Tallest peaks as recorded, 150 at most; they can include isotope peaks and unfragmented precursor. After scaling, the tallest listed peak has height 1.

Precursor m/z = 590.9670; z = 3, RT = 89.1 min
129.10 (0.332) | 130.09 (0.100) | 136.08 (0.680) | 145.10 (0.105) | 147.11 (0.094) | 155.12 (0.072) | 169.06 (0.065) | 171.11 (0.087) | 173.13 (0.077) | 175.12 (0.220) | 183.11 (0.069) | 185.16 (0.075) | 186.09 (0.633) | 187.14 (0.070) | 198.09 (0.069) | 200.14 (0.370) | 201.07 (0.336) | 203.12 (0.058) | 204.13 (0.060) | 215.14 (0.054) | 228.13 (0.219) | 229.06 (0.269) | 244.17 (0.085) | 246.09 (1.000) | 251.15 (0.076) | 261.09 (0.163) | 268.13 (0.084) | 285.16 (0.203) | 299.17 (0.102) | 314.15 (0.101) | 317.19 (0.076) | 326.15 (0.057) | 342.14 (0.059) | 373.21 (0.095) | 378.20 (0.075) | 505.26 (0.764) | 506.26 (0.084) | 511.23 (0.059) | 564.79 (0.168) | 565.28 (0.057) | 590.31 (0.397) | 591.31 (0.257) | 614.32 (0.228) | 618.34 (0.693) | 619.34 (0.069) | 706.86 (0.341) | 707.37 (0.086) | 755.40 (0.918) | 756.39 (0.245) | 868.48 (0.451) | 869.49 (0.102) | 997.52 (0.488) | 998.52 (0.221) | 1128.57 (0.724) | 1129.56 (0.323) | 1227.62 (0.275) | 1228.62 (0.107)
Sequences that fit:
* MNIGQVMELHLGMAAR (confidence 99%)
PTMs: none
Chemical formula: C74H127N23O21S3
Theoretical neutral mass: 1769.8739 Da
Precursor mass error: +3.0 ppm
Explained intensity: 74%
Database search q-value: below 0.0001
Species: Streptococcus mutans
Neutral mass: 1769.879 Da
Stretches of unproven order: M1-N2, G4-Q5, G12-M13
Assignments: 171.11 (internal-IG); 175.12 (y(1)); 186.09 (internal-GQ); 200.14 (internal-NI-CO); 228.13 (internal-NI); 229.06 (b(2)-NH3); 246.09 (b(2)); 251.15 (internal-LH); 261.09 (internal-ME); 285.16 (internal-NIG); 299.17 (internal-IGQ); 317.19 (y(3)); 342.14 (b(3)-NH3); 378.20 (y(7) 2+); 505.26 (y(5)); 506.26 (y(5) isotope); 511.23 (internal-MELH); 564.79 (y(10) 2+); 614.32 (y(11) 2+); 618.34 (y(6)); 619.34 (y(6) isotope); 706.86 (y(13) 2+); 707.37 (y(13) 2+ isotope); 755.40 (y(7)); 756.39 (y(7) isotope); 868.48 (y(8)); 869.49 (y(8) isotope); 997.52 (y(9)); 998.52 (y(9) isotope); 1128.57 (y(10)); 1129.56 (y(10) isotope); 1227.62 (y(11)); 1228.62 (y(11) isotope)

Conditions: Organism(s): Streptococcus mutans serotype C. Experimental condition: material: cytoplasmic membrane; medium: Terleckyj defined medium; genotype: srtA deletion. The proteins had been digested by trypsin. Acquired on Q Exactive HF.